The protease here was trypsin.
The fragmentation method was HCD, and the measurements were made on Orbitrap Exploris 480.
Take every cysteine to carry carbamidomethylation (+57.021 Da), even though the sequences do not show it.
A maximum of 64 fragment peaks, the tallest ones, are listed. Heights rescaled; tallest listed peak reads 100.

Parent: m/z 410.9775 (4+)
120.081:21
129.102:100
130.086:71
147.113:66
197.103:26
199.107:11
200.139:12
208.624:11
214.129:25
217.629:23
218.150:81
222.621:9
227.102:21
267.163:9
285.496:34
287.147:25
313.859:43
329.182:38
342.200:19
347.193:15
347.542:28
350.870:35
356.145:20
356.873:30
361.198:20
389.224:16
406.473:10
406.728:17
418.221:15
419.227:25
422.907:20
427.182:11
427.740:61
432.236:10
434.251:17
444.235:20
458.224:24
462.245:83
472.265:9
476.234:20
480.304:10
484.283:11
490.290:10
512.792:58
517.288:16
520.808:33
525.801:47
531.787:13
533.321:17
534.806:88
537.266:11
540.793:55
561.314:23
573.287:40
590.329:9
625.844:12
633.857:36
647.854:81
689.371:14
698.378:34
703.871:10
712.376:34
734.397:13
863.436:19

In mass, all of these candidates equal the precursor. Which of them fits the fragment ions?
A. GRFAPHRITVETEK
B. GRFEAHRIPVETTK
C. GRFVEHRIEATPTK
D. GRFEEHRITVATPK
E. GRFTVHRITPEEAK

The answer is E.

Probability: 99%
Ion assignments:
  129.102 y1-H2O
  534.806 b9²⁺
  462.245 b4
  647.854 b11²⁺
  218.150 y2
  130.086 y1-NH3
  147.113 y1
  427.740 b7²⁺
  540.793 y9²⁺
  525.801 b9-H2O²⁺
  573.287 y5
  329.182 y3-H2O
  712.376 b12²⁺
  285.496 b7³⁺
  698.378 b6
  356.873 b9³⁺
  197.103 b2-NH3
  214.129 b2
  287.147 y5²⁺
  419.227 b7-NH3²⁺
  458.224 y4-H2O
  561.314 b5
  120.081 F immonium
  227.102 int(PE)
  476.234 y4
  361.198 b3
  356.145 int(PEE)
  444.235 b4-H2O
  434.251 a4
  406.728 precursor-H2O⁴⁺ isotope
  533.321 a5
  389.224 b10³⁺
  347.193 y3
  531.787 y9-H2O²⁺
  200.139 y2-H2O
  484.283 b8²⁺
  427.182 int(PEEA)
  199.107 int(TP)
  406.473 precursor-H2O⁴⁺
  432.236 b11³⁺
  472.265 y8²⁺
  590.329 y10²⁺
  222.621 b4-H2O²⁺